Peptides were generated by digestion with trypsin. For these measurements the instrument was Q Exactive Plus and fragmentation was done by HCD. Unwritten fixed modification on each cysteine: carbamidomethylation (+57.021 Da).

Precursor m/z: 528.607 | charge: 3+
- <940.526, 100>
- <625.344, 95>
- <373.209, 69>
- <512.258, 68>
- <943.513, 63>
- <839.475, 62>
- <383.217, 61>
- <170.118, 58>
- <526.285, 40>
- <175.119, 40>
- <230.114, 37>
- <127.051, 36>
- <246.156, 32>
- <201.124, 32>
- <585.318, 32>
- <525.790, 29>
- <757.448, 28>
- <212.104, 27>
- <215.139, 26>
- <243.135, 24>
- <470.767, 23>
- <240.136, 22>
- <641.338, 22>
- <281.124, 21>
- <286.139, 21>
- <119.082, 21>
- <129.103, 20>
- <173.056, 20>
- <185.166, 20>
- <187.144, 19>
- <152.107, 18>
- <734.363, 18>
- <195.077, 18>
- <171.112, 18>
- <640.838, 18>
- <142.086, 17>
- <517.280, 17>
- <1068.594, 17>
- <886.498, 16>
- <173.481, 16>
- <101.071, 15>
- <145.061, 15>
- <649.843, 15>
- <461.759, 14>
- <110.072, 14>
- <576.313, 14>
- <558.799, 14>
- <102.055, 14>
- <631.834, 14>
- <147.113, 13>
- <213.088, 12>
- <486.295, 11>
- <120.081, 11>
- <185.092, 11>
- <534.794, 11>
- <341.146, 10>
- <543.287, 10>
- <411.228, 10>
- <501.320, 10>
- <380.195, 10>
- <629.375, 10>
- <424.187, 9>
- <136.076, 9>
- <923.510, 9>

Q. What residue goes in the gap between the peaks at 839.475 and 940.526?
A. The two peaks differ by 101.051; this matches threonine (T), residue mass 101.048.

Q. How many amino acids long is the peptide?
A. Length: 13 residues.

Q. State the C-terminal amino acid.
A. R (arginine).

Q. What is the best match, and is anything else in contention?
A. GDLETQTK[hydroxyisobutyryl]LEHAR (fairly high)

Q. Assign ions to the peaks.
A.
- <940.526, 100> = y7
- <625.344, 95> = y5
- <373.209, 69> = ?
- <512.258, 68> = y4
- <943.513, 63> = ?
- <839.475, 62> = y6
- <383.217, 61> = y3
- <170.118, 58> = ?
- <526.285, 40> = y8-NH3++
- <175.119, 40> = y1
- <230.114, 37> = int. TQ
- <127.051, 36> = ?
- <246.156, 32> = y2
- <201.124, 32> = ?
- <585.318, 32> = y9++
- <525.790, 29> = y8-H2O++
- <757.448, 28> = ?
- <212.104, 27> = int. TQ-H2O
- <215.139, 26> = int. LE-CO
- <243.135, 24> = int. LE
- <470.767, 23> = y7++
- <240.136, 22> = ?
- <641.338, 22> = y10-H2O++ iso1
- <281.124, 21> = ?
- <286.139, 21> = b3
- <119.082, 21> = ?
- <129.103, 20> = ?
- <173.056, 20> = b2
- <185.166, 20> = ?
- <187.144, 19> = ?
- <152.107, 18> = ?
- <734.363, 18> = ?
- <195.077, 18> = ?
- <171.112, 18> = ?
- <640.838, 18> = y10-H2O++
- <142.086, 17> = ?
- <517.280, 17> = ?
- <1068.594, 17> = ?
- <886.498, 16> = ?
- <173.481, 16> = ?
- <101.071, 15> = imm. Q
- <145.061, 15> = a2
- <649.843, 15> = y10++
- <461.759, 14> = y7-H2O++
- <110.072, 14> = imm. H
- <576.313, 14> = y9-H2O++
- <558.799, 14> = ?
- <102.055, 14> = imm. E
- <631.834, 14> = ?
- <147.113, 13> = ?
- <213.088, 12> = ?
- <486.295, 11> = ?
- <120.081, 11> = ?
- <185.092, 11> = ?
- <534.794, 11> = y8++
- <341.146, 10> = ?
- <543.287, 10> = ?
- <411.228, 10> = ?
- <501.320, 10> = ?
- <380.195, 10> = int. LEH
- <629.375, 10> = ?
- <424.187, 9> = ?
- <136.076, 9> = ?
- <923.510, 9> = ?

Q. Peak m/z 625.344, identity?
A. m/z 625.344, ion y5, the last 5 residues (LEHAR), charge 1+.